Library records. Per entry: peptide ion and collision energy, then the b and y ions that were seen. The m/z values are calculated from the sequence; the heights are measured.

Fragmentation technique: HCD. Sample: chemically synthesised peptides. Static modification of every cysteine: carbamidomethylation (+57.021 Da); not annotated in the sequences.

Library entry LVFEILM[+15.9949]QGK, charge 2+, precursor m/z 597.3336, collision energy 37
147.113 : 54.4 "y1"
204.134 : 18.8 "y2"
213.160 : 100.0 "b2"
332.193 : 28.6 "y3"
360.228 : 15.2 "b3"
479.228 : 66.3 "y4"
489.271 : 16.4 "b4"
592.312 : 62.5 "y5"
705.396 : 60.7 "y6"
834.439 : 33.1 "y7"
981.507 : 50.6 "y8"

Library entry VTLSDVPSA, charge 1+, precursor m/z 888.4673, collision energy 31
177.087 : 4.6 "y2"
201.123 : 23.2 "b2"
274.140 : 100.0 "y3"
314.207 : 3.9 "b3"
373.208 : 11.9 "y4"
401.239 : 3.3 "b4"
516.266 : 76.3 "b5"
615.335 : 16.1 "b6"

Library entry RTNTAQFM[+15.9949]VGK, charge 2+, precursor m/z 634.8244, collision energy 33
147.113 : 26.0 "y1"
204.134 : 92.3 "y2"
258.156 : 1.5 "b2"
272.646 : 8.5 "b5²⁺"
303.203 : 39.0 "y3"
336.675 : 16.9 "b6²⁺"
372.199 : 3.9 "b3"
410.209 : 23.2 "b7²⁺"
450.238 : 7.7 "y4"
473.247 : 12.7 "b4"
483.727 : 8.6 "b8²⁺"
544.284 : 32.8 "b5"
597.307 : 4.8 "y5"
672.342 : 100.0 "b6"
725.365 : 1.2 "y6"
796.402 : 1.2 "y7"
819.411 : 72.6 "b7"
966.446 : 34.4 "b8"
1065.515 : 10.1 "b9"
1112.541 : 1.1 "y10"
1122.536 : 6.6 "b10"

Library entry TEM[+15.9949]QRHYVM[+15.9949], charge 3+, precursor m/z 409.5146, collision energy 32
166.053 : 100.0 "y1"
265.122 : 12.7 "y2"
400.179 : 24.9 "b6²⁺"
531.245 : 19.3 "b8²⁺"
662.293 : 12.9 "b5"
799.352 : 21.1 "b6"

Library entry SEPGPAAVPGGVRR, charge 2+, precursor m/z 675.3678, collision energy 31
175.119 : 6.8 "y1"
217.082 : 3.0 "b2"
314.135 : 0.2 "b3"
370.730 : 0.3 "y7²⁺"
371.156 : 0.5 "b4"
406.248 : 0.6 "y8²⁺"
490.293 : 6.7 "y10²⁺"
518.804 : 2.0 "y11²⁺"
544.331 : 0.5 "y5"
567.331 : 100.0 "y12²⁺"
610.283 : 1.2 "b7"
631.852 : 1.0 "y13²⁺"
641.384 : 13.8 "y6"
709.352 : 1.5 "b8"
740.453 : 2.4 "y7"
811.490 : 1.8 "y8"
882.527 : 0.6 "y9"
979.580 : 1.2 "y10"
1036.601 : 1.5 "y11"
1133.654 : 0.9 "y12"
1175.617 : 1.3 "b13"

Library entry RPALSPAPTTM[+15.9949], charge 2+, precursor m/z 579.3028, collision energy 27
166.053 : 24.7 "y1"
254.161 : 1.0 "b2"
267.101 : 33.7 "y2"
311.687 : 0.6 "b6²⁺"
325.198 : 0.5 "b3"
347.206 : 1.2 "b7²⁺"
368.149 : 1.7 "y3"
395.732 : 2.3 "b8²⁺"
438.282 : 8.9 "b4"
446.256 : 1.8 "b9²⁺"
465.201 : 58.5 "y4"
496.780 : 1.6 "b10²⁺"
525.314 : 12.2 "b5"
536.238 : 1.5 "y5"
622.367 : 0.5 "b6"
633.291 : 6.6 "y6"
693.404 : 100.0 "b7"
720.323 : 5.3 "y7"
790.457 : 1.1 "b8"
891.505 : 28.6 "b9"
992.552 : 22.1 "b10"

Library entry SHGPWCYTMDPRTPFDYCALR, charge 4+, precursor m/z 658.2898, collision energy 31
175.119 : 5.5 "y1"
225.098 : 7.4 "b2"
260.139 : 0.5 "y4²⁺"
282.120 : 2.0 "b3"
283.130 : 1.9 "b5²⁺"
288.203 : 1.6 "y2"
359.240 : 4.1 "y3"
363.145 : 3.7 "b6²⁺"
444.677 : 1.2 "b7²⁺"
495.200 : 2.1 "b8²⁺"
519.271 : 7.1 "y4"
565.252 : 3.9 "b5"
682.334 : 10.8 "y5"
698.346 : 100.0 "y11²⁺"
725.282 : 8.2 "b6"
755.859 : 1.4 "y12²⁺"
795.335 : 0.6 "b13²⁺"
797.361 : 3.7 "y6"
821.379 : 4.5 "y13²⁺"
871.903 : 8.0 "y14²⁺"
944.429 : 1.3 "y7"
953.435 : 4.9 "y15²⁺"
974.909 : 1.5 "b16²⁺"
989.393 : 1.1 "b8"
1033.450 : 0.7 "y16²⁺"
1041.482 : 1.9 "y8"
1142.530 : 1.5 "y9"
1235.461 : 1.4 "b10"

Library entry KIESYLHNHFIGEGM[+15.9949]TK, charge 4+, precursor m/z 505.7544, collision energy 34
147.113 : 10.3 "y1"
242.186 : 2.8 "b2"
248.160 : 15.4 "y2"
371.229 : 2.2 "b3"
374.861 : 5.3 "b9³⁺"
376.186 : 2.7 "y7²⁺"
395.196 : 2.0 "y3"
423.884 : 1.6 "b10³⁺"
429.536 : 1.4 "y11³⁺"
436.237 : 3.8 "b7²⁺"
452.217 : 24.8 "y4"
458.261 : 3.6 "b4"
493.259 : 9.4 "b8²⁺"
542.607 : 1.6 "b14³⁺"
561.788 : 61.4 "b9²⁺"
575.271 : 24.8 "y10²⁺"
581.260 : 9.5 "y5"
621.324 : 36.0 "b5"
631.305 : 2.1 "y16³⁺"
635.322 : 19.8 "b10²⁺"
638.281 : 100.0 "y6"
643.801 : 10.7 "y11²⁺"
700.343 : 3.7 "y12²⁺"
734.408 : 5.8 "b6"
751.365 : 21.3 "y7"
781.875 : 1.9 "y13²⁺"
784.896 : 2.2 "b13²⁺"
813.407 : 2.5 "b14²⁺"
825.391 : 7.2 "y14²⁺"
871.467 : 5.5 "b7"
889.912 : 3.0 "y15²⁺"
898.434 : 4.3 "y8"
985.510 : 13.7 "b8"
1035.493 : 2.7 "y9"
1122.569 : 1.2 "b9"

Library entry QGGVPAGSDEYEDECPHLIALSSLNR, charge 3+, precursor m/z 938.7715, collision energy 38
175.119 : 35.9 "y1"
186.087 : 16.3 "b2"
243.109 : 12.1 "b3"
289.162 : 8.5 "y2"
342.177 : 6.2 "b4"
402.246 : 5.5 "y3"
489.278 : 16.3 "y4"
562.333 : 11.3 "y10²⁺"
576.310 : 40.5 "y5"
610.859 : 14.0 "y11²⁺"
689.394 : 34.0 "y6"
755.396 : 8.2 "y13²⁺"
760.431 : 100.0 "y7"
812.909 : 5.1 "y14²⁺"
873.515 : 89.3 "y8"
877.431 : 4.1 "y15²⁺"
958.962 : 6.1 "y16²⁺"
986.599 : 51.4 "y9"
1123.658 : 18.0 "y10"
1220.711 : 72.0 "y11"
1380.742 : 15.2 "y12"
1509.784 : 13.8 "y13"
1624.811 : 12.0 "y14"
1753.854 : 5.2 "y15"

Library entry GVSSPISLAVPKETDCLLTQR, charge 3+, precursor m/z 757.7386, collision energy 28
157.097 : 30.7 "b2"
175.119 : 4.1 "y1"
244.129 : 11.4 "b3"
303.178 : 1.7 "y2"
331.161 : 5.2 "b4"
404.225 : 5.3 "y3"
428.214 : 1.8 "b5"
517.309 : 6.9 "y4"
630.393 : 3.7 "y5"
632.322 : 2.1 "y10²⁺"
680.848 : 42.6 "y11²⁺"
730.382 : 14.3 "y12²⁺"
741.396 : 2.9 "b15²⁺"
741.414 : 2.9 "b8"
765.901 : 25.0 "y13²⁺"
790.424 : 8.6 "y6"
812.451 : 3.0 "b9"
822.443 : 12.5 "y14²⁺"
865.959 : 45.0 "y15²⁺"
905.451 : 2.7 "y7"
922.501 : 13.1 "y16²⁺"
971.027 : 100.0 "y17²⁺"
1006.499 : 5.4 "y8"
1014.543 : 21.8 "y18²⁺"
1058.059 : 79.1 "y19²⁺"
1360.689 : 27.6 "y11"

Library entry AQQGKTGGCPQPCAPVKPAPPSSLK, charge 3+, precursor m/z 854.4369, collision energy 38
147.113 : 13.2 "y1"
200.103 : 33.9 "b2"
260.197 : 4.8 "y2"
328.162 : 8.8 "b3"
347.229 : 4.6 "y3"
385.183 : 3.3 "b4"
462.779 : 4.4 "y9²⁺"
531.314 : 13.8 "y5"
560.840 : 2.6 "y11²⁺"
614.326 : 4.6 "b6"
628.366 : 100.0 "y6"
699.404 : 8.3 "y7"
724.900 : 13.2 "y14²⁺"
796.456 : 58.5 "y8"
837.456 : 3.5 "y16²⁺"
888.399 : 16.8 "b9"
924.551 : 16.9 "y9"
1113.511 : 7.7 "b11"
1120.672 : 27.7 "y11"
1191.710 : 8.3 "y12"
1448.793 : 18.5 "y14"

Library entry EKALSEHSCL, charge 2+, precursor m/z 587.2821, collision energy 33
132.102 : 4.5 "y1"
258.145 : 14.5 "b2"
292.133 : 27.8 "y2"
329.182 : 32.8 "b3"
379.165 : 8.4 "y3"
398.203 : 2.7 "b7²⁺"
442.266 : 4.9 "b4"
516.224 : 36.7 "y4"
521.735 : 9.6 "b9²⁺"
522.761 : 16.0 "y9²⁺"
645.266 : 12.0 "y5"
658.341 : 2.8 "b6"
732.298 : 66.7 "y6"
795.400 : 6.8 "b7"
845.382 : 48.6 "y7"
882.432 : 5.4 "b8"
916.419 : 100.0 "y8"
1042.462 : 2.7 "b9"
1044.514 : 2.9 "y9"